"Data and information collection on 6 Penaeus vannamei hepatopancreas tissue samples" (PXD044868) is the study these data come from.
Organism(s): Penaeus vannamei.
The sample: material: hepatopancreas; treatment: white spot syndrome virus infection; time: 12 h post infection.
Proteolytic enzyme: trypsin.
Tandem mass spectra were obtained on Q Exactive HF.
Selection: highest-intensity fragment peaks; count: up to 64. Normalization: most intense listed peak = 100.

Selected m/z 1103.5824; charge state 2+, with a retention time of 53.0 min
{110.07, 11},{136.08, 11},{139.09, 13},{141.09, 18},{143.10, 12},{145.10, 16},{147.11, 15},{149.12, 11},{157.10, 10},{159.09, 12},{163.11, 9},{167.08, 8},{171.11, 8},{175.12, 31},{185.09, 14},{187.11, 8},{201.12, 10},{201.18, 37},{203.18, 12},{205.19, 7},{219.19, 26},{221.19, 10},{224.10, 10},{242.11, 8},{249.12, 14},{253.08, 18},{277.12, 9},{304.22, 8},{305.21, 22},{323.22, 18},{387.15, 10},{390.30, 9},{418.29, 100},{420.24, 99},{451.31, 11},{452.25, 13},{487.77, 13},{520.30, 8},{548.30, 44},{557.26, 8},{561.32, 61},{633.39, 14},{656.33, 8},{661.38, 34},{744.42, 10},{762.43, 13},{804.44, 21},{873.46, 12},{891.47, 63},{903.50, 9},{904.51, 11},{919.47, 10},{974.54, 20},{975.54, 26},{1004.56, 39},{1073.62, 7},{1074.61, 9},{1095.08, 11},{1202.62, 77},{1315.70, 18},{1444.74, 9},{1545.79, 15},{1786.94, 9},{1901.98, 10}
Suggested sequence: (itraq8)-DQLTEIPSVSVGDMLAAR
Reliability: firm, 99%
Modified residues: an iTRAQ 8-plex tag on the N-terminus
Molecular formula: C87[13C]7H160N25[15N]O32S
Calculated mass: 2205.1618 Da
Matched intensity: 50%
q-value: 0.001
From protein: Protein FAM98A (C7M84_002985, A0A423TPC9)
Observed mass: 2205.150 Da
Residues the ladder does not order: P7-V9, S10-D13, M14-A17
Ions assigned: y1 (175.12) | y5 (561.32) | y9 (919.47) | y12 (1202.62) | y13 (1315.70) | y14 (1444.74) | y15 (1545.79) | y17 (1786.94) | b1 (420.24) | b2 (548.30) | b3 (661.38) | b4 (762.43) | b5 (891.47) | b6 (1004.56) | b4-H2O (744.42) | b5-H2O (873.46) | a2 (520.30) | a3 (633.39) | prec-NH3++ (1095.08) | internal VG (157.10) | internal PS-H2O (167.08) | internal PS (185.09) | internal SV (187.11)